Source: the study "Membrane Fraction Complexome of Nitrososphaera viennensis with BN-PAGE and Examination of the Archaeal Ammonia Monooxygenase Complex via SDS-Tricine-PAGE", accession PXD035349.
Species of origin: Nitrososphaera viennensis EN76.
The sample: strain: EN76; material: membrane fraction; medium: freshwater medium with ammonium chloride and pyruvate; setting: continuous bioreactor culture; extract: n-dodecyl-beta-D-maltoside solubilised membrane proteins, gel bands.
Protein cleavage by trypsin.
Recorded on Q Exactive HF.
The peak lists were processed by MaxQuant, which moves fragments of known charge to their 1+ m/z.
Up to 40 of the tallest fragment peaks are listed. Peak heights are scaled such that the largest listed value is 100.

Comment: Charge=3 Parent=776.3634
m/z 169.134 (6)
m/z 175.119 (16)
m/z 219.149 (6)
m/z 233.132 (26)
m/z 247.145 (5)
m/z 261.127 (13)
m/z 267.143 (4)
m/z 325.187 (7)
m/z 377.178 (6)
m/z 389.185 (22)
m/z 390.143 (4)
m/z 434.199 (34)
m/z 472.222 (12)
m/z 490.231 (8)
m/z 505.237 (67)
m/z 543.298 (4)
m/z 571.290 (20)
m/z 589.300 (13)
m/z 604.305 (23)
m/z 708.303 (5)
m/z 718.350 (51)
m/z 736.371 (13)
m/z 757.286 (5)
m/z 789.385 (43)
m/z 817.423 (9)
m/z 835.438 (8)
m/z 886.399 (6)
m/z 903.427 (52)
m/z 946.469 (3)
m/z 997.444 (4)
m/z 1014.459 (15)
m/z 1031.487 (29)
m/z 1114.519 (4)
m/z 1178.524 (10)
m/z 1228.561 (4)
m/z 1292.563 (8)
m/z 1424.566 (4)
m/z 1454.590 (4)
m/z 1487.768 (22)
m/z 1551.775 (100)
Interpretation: M[Oxidation]LQTVFVEANM[Oxidation]QNANVAGSDR
Est. probability: 0.99
Modifications: oxidation on M1 and oxidation on M11 | Precursor error: +0.1 ppm | Share of listed intensity explained: 77% | Protein: Pentapeptide repeat protein (NVIE_002630, A0A060HCK2) | Observed mass: 2326.068 Da | Order not fixed by the main ion series: M1-L2, E8-A9, S19-D20
Identified fragments: 175.119 is y(1) | 377.178 is y(3) | 434.199 is y(4) | 505.237 is y(5) | 604.305 is y(6) | 718.350 is y(7) | 789.385 is y(8) | 903.427 is y(9) | 1031.487 is y(10) | 1178.524 is y(11) | 1292.563 is y(12) | 261.127 is b(2) | 389.185 is b(3) | 490.231 is b(4) | 589.300 is b(5) | 736.371 is b(6) | 835.438 is b(7) | 886.399 is y(9)-NH3 | 1014.459 is y(10)-NH3 | 1114.519 is y(11)-CH4SO | 1228.561 is y(12)-CH4SO | 325.187 is b(3)-CH4SO | 472.222 is b(4)-H2O | 571.290 is b(5)-H2O | 817.423 is b(7)-H2O | 946.469 is b(8)-H2O | 233.132 is a(2) | 219.149 is int. VF-CO | 247.145 is int. VF | 390.143 is int. NM[Oxidation]Q